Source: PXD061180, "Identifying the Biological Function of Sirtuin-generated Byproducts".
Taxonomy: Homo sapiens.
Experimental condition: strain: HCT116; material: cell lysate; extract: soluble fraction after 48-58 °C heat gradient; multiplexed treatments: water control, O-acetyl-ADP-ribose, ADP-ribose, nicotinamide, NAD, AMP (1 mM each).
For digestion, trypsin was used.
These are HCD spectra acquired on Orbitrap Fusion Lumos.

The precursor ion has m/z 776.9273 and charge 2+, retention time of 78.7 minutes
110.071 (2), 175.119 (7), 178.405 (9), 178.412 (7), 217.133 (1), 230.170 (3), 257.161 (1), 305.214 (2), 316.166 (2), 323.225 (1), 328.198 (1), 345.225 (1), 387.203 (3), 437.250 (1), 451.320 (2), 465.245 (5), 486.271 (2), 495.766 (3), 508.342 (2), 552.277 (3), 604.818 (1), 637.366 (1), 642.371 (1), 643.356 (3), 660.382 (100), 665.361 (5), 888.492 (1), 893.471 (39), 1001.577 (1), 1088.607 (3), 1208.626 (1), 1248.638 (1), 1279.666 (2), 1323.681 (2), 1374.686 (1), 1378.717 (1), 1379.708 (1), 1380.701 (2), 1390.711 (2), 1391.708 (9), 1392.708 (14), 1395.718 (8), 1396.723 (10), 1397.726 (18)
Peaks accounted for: y1+ = 175.119; y2-NH3+ = 257.161; intact tag = 305.214; int PFA = 316.166; y3-NH3+ = 328.198; y3+ = 345.225; int PFAA = 387.203; a1+ = 437.250; b1+ = 465.245; int PFAAV = 486.271; b2+ = 552.277; a3+ = 637.366; y6-NH3+ = 643.356; y6+ = 660.382; b3+ = 665.361; y8+ = 888.492; b5+ = 893.471; y9+ = 1001.577; y10+ = 1088.607; b8+ = 1208.626; b9+ = 1279.666
Top candidate: (+304.21)-C(+57.02)SLLDPFAAVR (confident, 99%)
Modified residues: a TMTpro tag on the N-terminus and carbamidomethylation on C1 | Calculated monoisotopic mass: 1551.8404 Da | Share of listed intensity explained: 64% | Cleavages seen: 7 of 10 | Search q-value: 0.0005 | Protein match: Dynein axonemal assembly factor 5 (DNAAF5, Q86Y56) | Residues: 173-183 | Protein's organism: Homo sapiens | Neutral mass: 1551.840 Da